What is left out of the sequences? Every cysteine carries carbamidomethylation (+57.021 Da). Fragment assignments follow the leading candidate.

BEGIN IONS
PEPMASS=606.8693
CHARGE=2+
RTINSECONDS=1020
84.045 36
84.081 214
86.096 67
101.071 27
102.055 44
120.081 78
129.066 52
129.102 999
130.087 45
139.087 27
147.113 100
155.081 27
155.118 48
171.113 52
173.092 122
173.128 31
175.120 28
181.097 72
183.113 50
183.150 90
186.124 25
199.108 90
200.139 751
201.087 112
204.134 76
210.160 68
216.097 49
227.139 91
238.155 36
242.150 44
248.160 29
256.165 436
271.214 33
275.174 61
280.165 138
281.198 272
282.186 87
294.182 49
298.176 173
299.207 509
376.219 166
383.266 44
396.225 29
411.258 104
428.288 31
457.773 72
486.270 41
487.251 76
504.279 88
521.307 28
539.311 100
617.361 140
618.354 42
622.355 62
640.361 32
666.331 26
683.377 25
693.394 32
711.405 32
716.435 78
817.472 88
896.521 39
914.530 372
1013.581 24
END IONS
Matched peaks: 84.045 -> immonium Q-NH3 | 84.081 -> immonium K-NH3 | 86.096 -> immonium L/I | 101.071 -> immonium Q | 129.066 -> int AG | 129.102 -> y1-H2O | 130.087 -> y1-NH3 | 147.113 -> y1 | 155.081 -> int TA-H2O | 171.113 -> int PT-CO | 173.092 -> int TA | 181.097 -> int PT-H2O | 183.113 -> b2-NH3 | 186.124 -> y2-H2O | 199.108 -> int PT | 200.139 -> b2 | 204.134 -> y2 | 242.150 -> int LQ | 271.214 -> a3 | 275.174 -> y3 | 280.165 -> int VPT-H2O | 281.198 -> b3-H2O | 282.186 -> b3-NH3 | 298.176 -> int VPT | 299.207 -> b3 | 376.219 -> y4 | 411.258 -> int PTVL | 457.773 -> y9^2 | 486.270 -> y5-H2O | 487.251 -> y5-NH3 | 504.279 -> y5 | 617.361 -> y6 | 640.361 -> int PTVLQT | 716.435 -> y7 | 817.472 -> y8 | 896.521 -> y9-H2O | 914.530 -> y9
Best candidate: AKVPTVLQTAGK
How sure: almost certain, 99%
Formula: C54H97N15O16
Calculated monoisotopic mass: 1211.7238 Da
Precursor error: +0.2 ppm
Share of listed intensity explained: 76%
Cleavages seen: 10 of 11
Organism: Mus musculus
Neutral mass: 1211.724 Da
Order not shown by the fragments: A1-K2

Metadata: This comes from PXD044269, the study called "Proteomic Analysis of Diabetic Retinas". Organism(s): Mus musculus. Sample conditions: strain: C57BL/6J; material: retina; extract: global proteome (no glycan enrichment). enzyme=trypsin. Instrument and fragmentation method: LTQ Orbitrap Velos, HCD.